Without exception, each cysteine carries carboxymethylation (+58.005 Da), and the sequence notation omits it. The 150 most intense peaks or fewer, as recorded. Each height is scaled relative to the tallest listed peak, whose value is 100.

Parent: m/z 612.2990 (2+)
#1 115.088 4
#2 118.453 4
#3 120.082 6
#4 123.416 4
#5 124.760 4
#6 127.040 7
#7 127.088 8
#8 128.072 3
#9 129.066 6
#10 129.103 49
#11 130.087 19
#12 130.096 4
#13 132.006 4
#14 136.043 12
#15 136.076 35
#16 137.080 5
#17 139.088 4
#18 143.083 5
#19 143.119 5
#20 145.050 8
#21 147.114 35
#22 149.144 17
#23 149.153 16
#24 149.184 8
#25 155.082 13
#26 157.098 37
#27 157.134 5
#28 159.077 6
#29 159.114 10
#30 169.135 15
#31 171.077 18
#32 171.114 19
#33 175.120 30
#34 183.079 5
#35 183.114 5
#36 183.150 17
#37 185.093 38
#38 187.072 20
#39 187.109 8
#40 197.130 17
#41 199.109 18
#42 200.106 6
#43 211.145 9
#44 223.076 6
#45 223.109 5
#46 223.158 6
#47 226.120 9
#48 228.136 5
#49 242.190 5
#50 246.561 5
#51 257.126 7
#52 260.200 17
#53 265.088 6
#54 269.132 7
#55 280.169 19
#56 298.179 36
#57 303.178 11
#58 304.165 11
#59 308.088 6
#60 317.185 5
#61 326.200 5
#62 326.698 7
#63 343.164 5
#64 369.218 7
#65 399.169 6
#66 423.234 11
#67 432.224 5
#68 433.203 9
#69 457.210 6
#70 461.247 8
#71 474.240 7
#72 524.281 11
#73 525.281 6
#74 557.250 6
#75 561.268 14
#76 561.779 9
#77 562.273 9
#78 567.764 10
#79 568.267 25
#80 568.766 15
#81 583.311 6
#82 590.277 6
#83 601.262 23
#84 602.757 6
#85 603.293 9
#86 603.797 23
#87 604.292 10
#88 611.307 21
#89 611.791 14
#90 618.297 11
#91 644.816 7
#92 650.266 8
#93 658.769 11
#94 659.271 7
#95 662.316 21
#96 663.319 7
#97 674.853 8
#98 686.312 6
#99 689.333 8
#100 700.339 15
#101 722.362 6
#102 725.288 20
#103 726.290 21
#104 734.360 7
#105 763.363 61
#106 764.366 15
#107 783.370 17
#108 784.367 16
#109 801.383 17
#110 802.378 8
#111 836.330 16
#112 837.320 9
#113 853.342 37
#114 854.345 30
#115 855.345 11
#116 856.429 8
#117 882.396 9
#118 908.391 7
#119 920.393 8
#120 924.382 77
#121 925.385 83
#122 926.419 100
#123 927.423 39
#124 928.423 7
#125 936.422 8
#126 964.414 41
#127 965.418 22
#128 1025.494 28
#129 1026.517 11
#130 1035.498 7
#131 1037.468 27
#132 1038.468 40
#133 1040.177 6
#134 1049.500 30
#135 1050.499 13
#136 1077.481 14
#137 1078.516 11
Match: TPVYTTEEQR
Est. probability: 0.99
Mods: none
Elemental formula: C52H82N14O20
Calculated mass: 1222.5830 Da
Matched intensity: 26%
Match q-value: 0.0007
Observed mass: 1222.583 Da
Ion assignments:
mz,ion
926.419,y7
763.363,y6
927.423,y7 isotope
298.179,b3
136.076,imm. Y
175.120,y1
1025.494,y8
603.797,precursor-NH3^2+
662.316,y5
280.169,b3-H2O
171.114,a2
199.109,b2
764.366,y6 isotope
561.268,y4
303.178,y2
562.273,y4 isotope
603.293,precursor-H2O^2+
561.779,y9^2+
461.247,b4
928.423,y7 2nd isotope
663.319,y5 isotope
432.224,y3
137.080,imm. Y isotope

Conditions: organism=Sus scrofa. Recorded for this sample: material: small intestinal submucosa; treatment: decellularized (commercial). enzyme=trypsin. Analysis was carried out on Orbitrap Fusion.